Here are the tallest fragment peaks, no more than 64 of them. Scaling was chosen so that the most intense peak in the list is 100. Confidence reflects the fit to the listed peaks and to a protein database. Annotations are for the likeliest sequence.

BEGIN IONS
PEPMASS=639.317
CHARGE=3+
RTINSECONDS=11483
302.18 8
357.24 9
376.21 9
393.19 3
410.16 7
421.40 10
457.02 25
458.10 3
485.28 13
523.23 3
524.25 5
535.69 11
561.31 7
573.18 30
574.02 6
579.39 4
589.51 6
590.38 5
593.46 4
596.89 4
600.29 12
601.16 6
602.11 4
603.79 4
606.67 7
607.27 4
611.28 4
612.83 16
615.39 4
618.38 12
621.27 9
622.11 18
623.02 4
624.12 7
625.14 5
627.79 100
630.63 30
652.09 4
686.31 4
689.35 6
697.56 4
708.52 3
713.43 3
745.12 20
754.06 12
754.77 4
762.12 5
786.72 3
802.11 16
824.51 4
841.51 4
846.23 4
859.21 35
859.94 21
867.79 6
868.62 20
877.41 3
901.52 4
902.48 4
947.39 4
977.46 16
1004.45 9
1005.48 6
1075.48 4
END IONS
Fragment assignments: y3 at 410.16 | y4 at 523.23 | y5 at 686.31 | y6 at 846.23 | y7 at 947.39 | y8 at 1004.45 | y9 at 1075.48 | b4 at 600.29 | b5 at 713.43 | b5(2+) at 357.24 | b6 at 841.51 | b6(2+) at 421.40 | b7(2+) at 457.02 | b8(2+) at 485.28 | b9(2+) at 535.69 | b12(2+) at 754.06 | b6-NH3 at 824.51 | b12-H2O(2+) at 745.12 | b13-H2O(2+) at 802.11 | b14-H2O(2+) at 859.21 | b4 M+1 at 601.16 | y8 M+1 at 1005.48
Rank 1: (+229.16)-VAAELQAGTC(+57.02)YINNY
Certainty: strong
Formula: C81[13C]4H131N20[15N]O27S | Explained intensity: 34% | Backbone bonds with an ion: 9 of 14 | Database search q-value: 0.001 | Taxon: Rattus norvegicus | Precursor neutral mass: 1914.929 Da | Cleavage: one end was not made by the enzyme | Order not shown by the fragments: V1-E4, N13-Y15

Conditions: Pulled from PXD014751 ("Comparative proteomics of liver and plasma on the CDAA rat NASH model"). Species of origin: Rattus norvegicus. Sample details: strain: Han Wistar (RjHan:WI); time: 12 weeks on diet; diet: CDAA and CSAA animals mixed in one TMT plex. The digesting enzyme was trypsin. Instrument used: Orbitrap Fusion Lumos. Fragmentation used: CID. Fragment tolerance: 0.5 m/z.